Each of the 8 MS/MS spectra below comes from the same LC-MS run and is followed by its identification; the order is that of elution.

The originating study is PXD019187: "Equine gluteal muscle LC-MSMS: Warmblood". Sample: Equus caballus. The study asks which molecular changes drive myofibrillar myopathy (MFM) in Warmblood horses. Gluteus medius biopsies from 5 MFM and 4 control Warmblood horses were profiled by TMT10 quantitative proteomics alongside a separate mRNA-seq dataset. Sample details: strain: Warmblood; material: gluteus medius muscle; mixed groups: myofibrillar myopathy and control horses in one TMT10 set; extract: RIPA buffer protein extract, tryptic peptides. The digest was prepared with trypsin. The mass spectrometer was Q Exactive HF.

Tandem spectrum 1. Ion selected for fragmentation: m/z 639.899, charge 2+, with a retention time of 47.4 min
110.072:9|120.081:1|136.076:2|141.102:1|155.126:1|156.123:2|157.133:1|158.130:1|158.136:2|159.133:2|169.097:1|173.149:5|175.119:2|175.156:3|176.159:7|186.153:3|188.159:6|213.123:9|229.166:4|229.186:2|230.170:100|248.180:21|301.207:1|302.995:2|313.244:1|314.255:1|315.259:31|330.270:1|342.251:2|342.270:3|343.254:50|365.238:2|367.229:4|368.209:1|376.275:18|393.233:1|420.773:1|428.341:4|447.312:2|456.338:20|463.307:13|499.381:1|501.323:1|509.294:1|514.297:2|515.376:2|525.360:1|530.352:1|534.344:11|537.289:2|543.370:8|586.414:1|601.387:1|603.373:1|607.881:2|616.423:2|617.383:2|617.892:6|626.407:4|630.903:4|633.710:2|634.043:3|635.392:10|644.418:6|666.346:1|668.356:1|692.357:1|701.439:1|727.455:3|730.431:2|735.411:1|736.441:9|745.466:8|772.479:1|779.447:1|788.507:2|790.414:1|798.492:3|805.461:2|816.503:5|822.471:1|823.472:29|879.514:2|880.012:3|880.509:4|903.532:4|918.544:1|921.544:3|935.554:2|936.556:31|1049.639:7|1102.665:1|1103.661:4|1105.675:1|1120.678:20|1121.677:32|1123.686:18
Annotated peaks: 376.275 y1; 463.307 y2; 534.344 y3; 635.392 y4; 736.441 y5; 823.472 y6; 936.556 y7; 343.254 b1; 456.338 b2; 543.370 b3; 644.418 b4; 745.466 b5; 816.503 b6; 903.532 b7; 617.383 y4-H2O; 805.461 y6-H2O; 918.544 y7-H2O; 525.360 b3-H2O; 626.407 b4-H2O; 727.455 b5-H2O; 798.492 b6-H2O; 315.259 a1; 428.341 a2; 515.376 a3; 616.423 a4; 788.507 a6; 630.903 p-H2O++; 230.170 cleaved tag
Best candidate: (+229.16)-IISTTASK(+229.16) (confidence 99%)
Molecular formula: C51[13C]8H105N11[15N]2O17
Protein: VAMP associated protein B and C (VAPB, F7BJR6)
Organism: Equus caballus
Stretches of unproven order: none

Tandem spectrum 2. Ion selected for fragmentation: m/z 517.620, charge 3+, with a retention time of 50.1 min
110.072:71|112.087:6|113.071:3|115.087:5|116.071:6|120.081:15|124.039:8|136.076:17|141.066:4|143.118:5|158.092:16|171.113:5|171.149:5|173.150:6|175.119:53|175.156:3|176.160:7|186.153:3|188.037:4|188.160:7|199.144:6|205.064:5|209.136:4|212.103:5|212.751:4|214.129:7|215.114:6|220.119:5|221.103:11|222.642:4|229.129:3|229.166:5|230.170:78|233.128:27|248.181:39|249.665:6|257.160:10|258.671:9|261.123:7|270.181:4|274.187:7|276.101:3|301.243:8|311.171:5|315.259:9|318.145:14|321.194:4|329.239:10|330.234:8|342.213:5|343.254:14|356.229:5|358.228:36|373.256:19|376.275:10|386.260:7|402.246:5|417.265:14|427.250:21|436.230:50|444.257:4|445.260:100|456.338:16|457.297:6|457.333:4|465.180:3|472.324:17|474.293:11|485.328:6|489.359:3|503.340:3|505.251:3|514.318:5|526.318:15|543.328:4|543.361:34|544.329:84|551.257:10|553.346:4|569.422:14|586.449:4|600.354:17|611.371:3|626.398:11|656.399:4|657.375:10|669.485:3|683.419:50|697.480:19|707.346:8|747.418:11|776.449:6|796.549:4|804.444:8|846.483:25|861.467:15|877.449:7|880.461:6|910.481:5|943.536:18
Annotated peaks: 175.119 y1; 274.187 y2; 373.256 y3; 472.324 y4; 543.361 y5; 747.418 y7; 910.481 y8; 358.228 b1; 445.260 b2; 544.329 b3; 804.444 b5; 861.467 b6; 158.092 y1-NH3; 257.160 y2-NH3; 356.229 y3-NH3; 626.398 y6-CH4SO; 683.419 y7-CH4SO; 846.483 y8-CH4SO; 943.536 y9-CH4SO; 427.250 b2-H2O; 526.318 b3-H2O; 330.234 a1; 417.265 a2; 776.449 a5; 270.181 AVV internal; 276.101 GM(+15.99)A internal; 318.145 PYG internal; 465.180 PYGM(+15.99) internal; 112.087 imm R-NH3; 136.076 imm Y; 230.170 cleaved tag
Best candidate: (+229.16)-QSVPYGM(+15.99)AVVVR (confidence 99%)
Molecular formula: C66[13C]4H116N17[15N]O19S
Protein: Junctophilin (JPH2, F6YGX0)
Organism: Equus caballus
Stretches of unproven order: none

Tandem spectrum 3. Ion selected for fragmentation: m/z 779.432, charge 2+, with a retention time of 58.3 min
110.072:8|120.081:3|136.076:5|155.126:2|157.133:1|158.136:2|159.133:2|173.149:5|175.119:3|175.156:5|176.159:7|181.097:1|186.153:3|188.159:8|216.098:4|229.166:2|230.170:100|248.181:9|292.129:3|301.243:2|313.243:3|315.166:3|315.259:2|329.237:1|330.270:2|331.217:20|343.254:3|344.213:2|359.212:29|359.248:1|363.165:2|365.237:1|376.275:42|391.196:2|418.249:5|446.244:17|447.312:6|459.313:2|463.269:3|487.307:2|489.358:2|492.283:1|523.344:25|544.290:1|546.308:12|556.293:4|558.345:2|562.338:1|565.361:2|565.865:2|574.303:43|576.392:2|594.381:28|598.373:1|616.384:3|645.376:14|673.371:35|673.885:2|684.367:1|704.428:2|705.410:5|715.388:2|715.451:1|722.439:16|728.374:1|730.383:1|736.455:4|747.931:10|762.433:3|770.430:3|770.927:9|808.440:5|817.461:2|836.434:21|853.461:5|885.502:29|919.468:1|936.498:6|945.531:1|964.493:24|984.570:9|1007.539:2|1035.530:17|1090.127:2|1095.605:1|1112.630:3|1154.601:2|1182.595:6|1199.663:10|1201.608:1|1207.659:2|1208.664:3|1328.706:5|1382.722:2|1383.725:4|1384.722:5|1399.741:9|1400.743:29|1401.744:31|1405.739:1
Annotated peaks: 376.275 y1; 523.344 y2; 594.381 y3; 722.439 y4; 885.502 y5; 984.570 y6; 1112.630 y7; 1199.663 y8; 359.212 b1; 446.244 b2; 574.303 b3; 673.371 b4; 836.434 b5; 964.493 b6; 1035.530 b7; 1182.595 b8; 359.248 y1-NH3; 704.428 y4-H2O; 705.410 y4-NH3; 1095.605 y7-NH3; 556.293 b3-H2O; 331.217 a1; 418.249 a2; 546.308 a3; 645.376 a4; 808.440 a5; 936.498 a6; 1007.539 a7; 1154.601 a8; 770.430 p-H2O++; 770.927 p-NH3++; 216.098 SQ internal; 292.129 YQ internal; 315.166 SQV internal; 363.165 YQA internal; 391.196 QVY internal; 120.081 imm F; 136.076 imm Y; 230.170 cleaved tag
Best candidate: (+229.16)-ESQVYQAFK(+229.16) (confidence 99%)
Molecular formula: C66[13C]8H114N14[15N]2O20
Stretches of unproven order: none

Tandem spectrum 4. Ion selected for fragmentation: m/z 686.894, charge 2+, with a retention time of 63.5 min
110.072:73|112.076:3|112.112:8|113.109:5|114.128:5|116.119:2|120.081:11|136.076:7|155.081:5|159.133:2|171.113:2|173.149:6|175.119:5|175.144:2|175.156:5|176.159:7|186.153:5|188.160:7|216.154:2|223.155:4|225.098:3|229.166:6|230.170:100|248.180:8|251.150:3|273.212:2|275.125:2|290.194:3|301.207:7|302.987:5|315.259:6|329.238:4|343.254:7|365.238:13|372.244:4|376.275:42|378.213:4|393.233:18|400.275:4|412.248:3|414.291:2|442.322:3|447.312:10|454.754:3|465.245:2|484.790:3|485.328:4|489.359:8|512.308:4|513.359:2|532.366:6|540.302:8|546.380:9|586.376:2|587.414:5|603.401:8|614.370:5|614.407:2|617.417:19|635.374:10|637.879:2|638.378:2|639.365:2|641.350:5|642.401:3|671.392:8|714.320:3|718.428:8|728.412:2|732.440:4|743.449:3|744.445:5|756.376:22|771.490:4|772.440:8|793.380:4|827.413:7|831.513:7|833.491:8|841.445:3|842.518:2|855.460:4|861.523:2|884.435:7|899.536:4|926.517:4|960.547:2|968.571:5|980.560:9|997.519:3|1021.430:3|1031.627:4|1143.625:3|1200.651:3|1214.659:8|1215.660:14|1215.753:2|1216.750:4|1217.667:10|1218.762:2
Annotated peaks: 376.275 y1; 489.359 y2; 546.380 y3; 617.417 y4; 732.440 y5; 833.491 y6; 980.560 y7; 393.233 b1; 540.302 b2; 641.350 b3; 756.376 b4; 827.413 b5; 884.435 b6; 997.519 b7; 365.238 a1; 512.308 a2; 120.081 imm F; 136.076 imm Y; 230.170 cleaved tag
Best candidate: (+229.16)-YFTDAGLK(+229.16) (confidence 99%)
Molecular formula: C59[13C]8H103N11[15N]2O17
Stretches of unproven order: none

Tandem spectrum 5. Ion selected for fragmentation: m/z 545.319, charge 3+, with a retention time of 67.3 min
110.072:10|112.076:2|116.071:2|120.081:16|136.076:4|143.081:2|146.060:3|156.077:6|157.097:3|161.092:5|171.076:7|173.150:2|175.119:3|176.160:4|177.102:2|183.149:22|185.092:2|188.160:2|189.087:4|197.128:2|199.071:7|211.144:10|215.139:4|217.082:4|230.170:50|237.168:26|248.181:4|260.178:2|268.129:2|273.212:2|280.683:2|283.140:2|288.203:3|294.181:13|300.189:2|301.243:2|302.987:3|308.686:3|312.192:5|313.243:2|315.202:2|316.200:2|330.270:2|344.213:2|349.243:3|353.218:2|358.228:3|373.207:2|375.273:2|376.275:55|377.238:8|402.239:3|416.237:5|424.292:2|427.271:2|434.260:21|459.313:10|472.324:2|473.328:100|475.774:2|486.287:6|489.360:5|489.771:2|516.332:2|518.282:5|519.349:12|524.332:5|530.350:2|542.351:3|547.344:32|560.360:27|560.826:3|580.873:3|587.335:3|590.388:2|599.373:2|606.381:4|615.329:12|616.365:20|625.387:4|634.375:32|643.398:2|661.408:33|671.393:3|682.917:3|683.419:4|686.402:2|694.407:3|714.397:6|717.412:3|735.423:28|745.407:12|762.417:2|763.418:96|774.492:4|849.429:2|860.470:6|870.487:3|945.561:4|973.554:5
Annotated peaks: 376.275 y1; 473.328 y2; 237.168 y2++; 560.360 y3; 280.683 y3++; 661.408 y4; 774.492 y5; 377.238 b1; 434.260 b2; 547.344 b3; 634.375 b4; 763.418 b5; 860.470 b6; 973.554 b7; 542.351 y3-H2O; 643.398 y4-H2O; 427.271 y6-H2O++; 616.365 b4-H2O; 745.407 b5-H2O; 349.243 a1; 519.349 a3; 606.381 a4; 735.423 a5; 945.561 a7; 157.097 SP-CO internal; 161.092 TS-CO internal; 171.076 TS-H2O internal; 183.149 PL-CO internal; 185.092 SP internal; 189.087 TS internal; 197.128 LT-H2O internal; 199.071 SE-H2O internal; 211.144 PL internal; 215.139 LT internal; 217.082 SE internal; 294.181 PLT-H2O internal; 312.192 PLT internal; 120.081 imm F; 230.170 cleaved tag
Best candidate: (+229.16)-FGISEPLTSPK(+229.16) (confidence 99%)
Molecular formula: C70[13C]8H126N14[15N]2O21
Protein: Titin (TTN, A0A5F5PKC5)
Organism: Equus caballus
Stretches of unproven order: none

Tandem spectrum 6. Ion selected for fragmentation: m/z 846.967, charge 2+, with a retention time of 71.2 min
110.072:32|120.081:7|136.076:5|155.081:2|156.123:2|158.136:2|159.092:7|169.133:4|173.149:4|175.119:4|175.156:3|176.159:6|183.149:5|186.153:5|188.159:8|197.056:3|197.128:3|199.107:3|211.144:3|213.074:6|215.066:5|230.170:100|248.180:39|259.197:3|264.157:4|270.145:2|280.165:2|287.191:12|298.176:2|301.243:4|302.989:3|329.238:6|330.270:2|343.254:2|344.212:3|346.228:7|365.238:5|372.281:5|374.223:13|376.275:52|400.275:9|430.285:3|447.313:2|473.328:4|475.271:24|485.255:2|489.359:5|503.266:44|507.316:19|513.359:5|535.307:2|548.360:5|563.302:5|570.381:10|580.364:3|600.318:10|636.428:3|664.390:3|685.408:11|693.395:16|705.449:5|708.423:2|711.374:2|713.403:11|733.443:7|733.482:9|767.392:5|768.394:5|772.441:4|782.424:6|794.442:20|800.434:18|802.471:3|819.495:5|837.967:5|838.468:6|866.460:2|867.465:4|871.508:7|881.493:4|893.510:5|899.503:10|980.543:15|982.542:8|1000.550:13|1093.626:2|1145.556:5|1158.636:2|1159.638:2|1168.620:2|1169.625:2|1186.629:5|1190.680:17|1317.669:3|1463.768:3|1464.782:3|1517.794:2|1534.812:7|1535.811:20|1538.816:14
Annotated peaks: 376.275 y1; 507.316 y2; 693.395 y3; 794.442 y4; 893.510 y5; 980.543 y6; 1093.626 y7; 1190.680 y8; 287.191 b1; 374.223 b2; 503.266 b3; 600.318 b4; 713.403 b5; 800.434 b6; 899.503 b7; 1000.550 b8; 1186.629 b9; 1317.669 b10; 485.255 b3-H2O; 782.424 b6-H2O; 881.493 b7-H2O; 982.542 b8-H2O; 1168.620 b9-H2O; 259.197 a1; 346.228 a2; 475.271 a3; 685.408 a5; 772.441 a6; 871.508 a7; 1158.636 a9; 837.967 p-H2O++; 183.149 PI-CO internal; 211.144 PI internal; 280.165 PIS-H2O internal; 298.176 PIS internal; 159.092 imm W; 230.170 cleaved tag; 838.468 p-H2O++ iso1; 1159.638 a9 iso1; 1169.625 b9-H2O iso1
Best candidate: (+229.16)-GSEPISVTWMK(+229.16) (confidence 99%)
Molecular formula: C71[13C]8H127N15[15N]2O21S
Protein: Titin (TTN, A0A5F5PKC5)
Organism: Equus caballus
Stretches of unproven order: none

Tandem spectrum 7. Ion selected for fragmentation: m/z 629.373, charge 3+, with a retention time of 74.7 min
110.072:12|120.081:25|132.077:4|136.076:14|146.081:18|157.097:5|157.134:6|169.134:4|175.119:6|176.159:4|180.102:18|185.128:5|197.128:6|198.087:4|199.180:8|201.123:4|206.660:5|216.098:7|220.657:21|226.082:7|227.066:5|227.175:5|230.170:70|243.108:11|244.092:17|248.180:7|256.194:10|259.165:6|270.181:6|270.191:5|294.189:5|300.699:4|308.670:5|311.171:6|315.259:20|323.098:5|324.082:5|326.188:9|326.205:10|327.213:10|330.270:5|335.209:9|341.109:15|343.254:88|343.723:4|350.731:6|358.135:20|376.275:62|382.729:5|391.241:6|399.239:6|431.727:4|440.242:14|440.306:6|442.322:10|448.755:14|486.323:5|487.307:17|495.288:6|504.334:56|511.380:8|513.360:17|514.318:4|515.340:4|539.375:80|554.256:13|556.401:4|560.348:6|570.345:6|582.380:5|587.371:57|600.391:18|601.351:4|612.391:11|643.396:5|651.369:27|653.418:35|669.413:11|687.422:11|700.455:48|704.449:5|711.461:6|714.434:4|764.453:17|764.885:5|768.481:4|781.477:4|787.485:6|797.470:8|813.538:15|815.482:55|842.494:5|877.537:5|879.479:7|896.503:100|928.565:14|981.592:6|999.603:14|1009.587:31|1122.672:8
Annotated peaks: 376.275 y1; 504.334 y2; 651.369 y3; 326.188 y3++; 764.453 y4; 382.729 y4++; 877.537 y5; 343.254 b1; 440.306 b2; 539.375 b3; 653.418 b4; 781.477 b5; 896.503 b6; 1009.587 b7; 1122.672 b8; 486.323 y2-H2O; 487.307 y2-NH3; 587.371 y3-CH4SO; 294.189 y3-CH4SO++; 700.455 y4-CH4SO; 350.731 y4-CH4SO++; 813.538 y5-CH4SO; 879.479 b6-NH3; 315.259 a1; 511.380 a3; 981.592 a7; 169.134 PV-CO internal; 197.128 PV internal; 199.180 LL-CO internal; 216.098 QD-CO internal; 227.175 LL internal; 243.108 NQ internal; 244.092 QD internal; 311.171 PVN internal; 358.135 NQD internal; 554.256 PVNQD internal; 230.170 cleaved tag
Best candidate: (+229.16)-LPVNQDLLLM(+15.99)QK(+229.16) (confidence 99%)
Molecular formula: C79[13C]8H150N18[15N]2O23S
Protein: Phosphoinositide phospholipase C (PLCD4, F6QD71)
Organism: Equus caballus
Stretches of unproven order: none

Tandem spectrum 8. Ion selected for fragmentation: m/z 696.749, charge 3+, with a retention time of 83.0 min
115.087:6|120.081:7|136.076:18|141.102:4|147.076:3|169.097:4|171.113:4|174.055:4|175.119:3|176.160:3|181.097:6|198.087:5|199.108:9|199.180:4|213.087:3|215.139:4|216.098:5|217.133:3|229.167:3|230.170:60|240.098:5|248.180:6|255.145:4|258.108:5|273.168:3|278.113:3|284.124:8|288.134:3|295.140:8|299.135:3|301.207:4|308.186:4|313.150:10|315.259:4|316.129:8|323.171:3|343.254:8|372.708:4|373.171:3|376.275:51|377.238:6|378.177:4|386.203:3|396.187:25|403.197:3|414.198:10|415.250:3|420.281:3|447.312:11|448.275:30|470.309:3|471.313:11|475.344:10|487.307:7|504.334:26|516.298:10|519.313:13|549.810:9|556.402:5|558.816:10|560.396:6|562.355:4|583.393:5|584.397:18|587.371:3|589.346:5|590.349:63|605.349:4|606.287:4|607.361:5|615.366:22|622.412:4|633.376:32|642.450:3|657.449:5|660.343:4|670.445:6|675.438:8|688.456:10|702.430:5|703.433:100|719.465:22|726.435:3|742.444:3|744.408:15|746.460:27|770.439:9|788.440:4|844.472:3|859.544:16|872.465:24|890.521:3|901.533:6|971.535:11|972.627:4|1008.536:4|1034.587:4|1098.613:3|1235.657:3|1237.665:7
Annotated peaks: 376.275 y1; 504.334 y2; 633.376 y3; 746.460 y4; 859.544 y5; 972.627 y6; 301.207 b1; 448.275 b2; 519.313 b3; 590.349 b4; 703.433 b5; 901.533 b7; 487.307 y2-NH3; 615.366 y3-H2O; 308.186 y3-H2O++; 1098.613 b9-H2O; 420.281 a2; 562.355 a4; 675.438 a5; 171.113 PT-CO internal; 181.097 PT-H2O internal; 198.087 TN-H2O internal; 199.108 PT internal; 215.139 TL internal; 216.098 TN internal; 240.098 EQ-H2O internal; 258.108 EQ internal; 295.140 PTN-H2O internal; 313.150 PTN internal; 414.198 PTNT internal; 120.081 imm F; 230.170 cleaved tag
Best candidate: (+229.16)-AFAAIPTNTLLLEQK(+229.16) (confidence 99%)
Molecular formula: C91[13C]8H164N20[15N]2O26
Protein: Muscular LMNA interacting protein (MLIP, F7DV91)
Organism: Equus caballus
Stretches of unproven order: P6-T7, N8-T9